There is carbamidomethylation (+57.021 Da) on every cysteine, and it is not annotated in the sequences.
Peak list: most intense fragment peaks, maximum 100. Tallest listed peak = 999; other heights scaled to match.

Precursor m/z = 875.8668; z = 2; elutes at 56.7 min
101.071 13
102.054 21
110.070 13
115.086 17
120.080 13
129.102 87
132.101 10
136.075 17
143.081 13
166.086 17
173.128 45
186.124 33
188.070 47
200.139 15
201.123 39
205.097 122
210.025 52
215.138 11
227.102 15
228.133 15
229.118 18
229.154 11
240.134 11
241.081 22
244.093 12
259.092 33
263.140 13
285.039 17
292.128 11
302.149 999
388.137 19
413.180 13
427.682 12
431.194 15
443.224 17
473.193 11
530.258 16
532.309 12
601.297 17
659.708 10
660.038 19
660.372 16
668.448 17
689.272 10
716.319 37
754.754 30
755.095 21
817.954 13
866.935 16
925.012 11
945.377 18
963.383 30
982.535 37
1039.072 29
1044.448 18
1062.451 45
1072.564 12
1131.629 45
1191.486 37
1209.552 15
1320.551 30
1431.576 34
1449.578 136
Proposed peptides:
1. AAN[+0.9840]GKSADCSVEEEPW (95%)
Mods: deamidation on N3 | Molecular formula: C72H107N19O30S | Monoisotopic mass: 1749.7152 Da | Precursor mass error: +2.2 ppm | Intensity explained: 72% | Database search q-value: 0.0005 | Species: Homo sapiens | Stretches of unproven order: N3-K5, C9-S10
Peak labels:
- immonium E, 102.054
- a_2+, 115.086
- b_2+, 143.081
- internal GK, 186.124
- internal VE-CO, 201.123
- y_1+, 205.097
- internal EP, 227.102
- internal VE, 229.118
- b_3-NH3+, 241.081
- internal AN[+0.9840]G, 244.093
- internal EE, 259.092
- y_2+, 302.149
- internal EEE, 388.137
- y_3-H2O+, 413.180
- y_3+, 431.194
- b_5+, 443.224
- b_10-H2O++, 473.193
- b_6+, 530.258
- b_7+, 601.297
- y_5+, 689.272
- b_8+, 716.319
- b_10-H2O+, 945.377
- b_10+, 963.383
- b_11-H2O+, 1044.448
- b_11+, 1062.451
- b_12+, 1191.486
- b_13+, 1320.551
- b_14-H2O+, 1431.576
- b_14+, 1449.578

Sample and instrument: organism=Homo sapiens. Sample conditions: material: prefrontal cortex, sarkosyl-insoluble filament extract; clinical group: FTLD-TDP type C; extract: sarkosyl-insoluble, chymotrypsin digest; fraction: 1. Digestion was done with chymotrypsin. Spectra were acquired by HCD fragmentation; the instrument was Q Exactive Plus.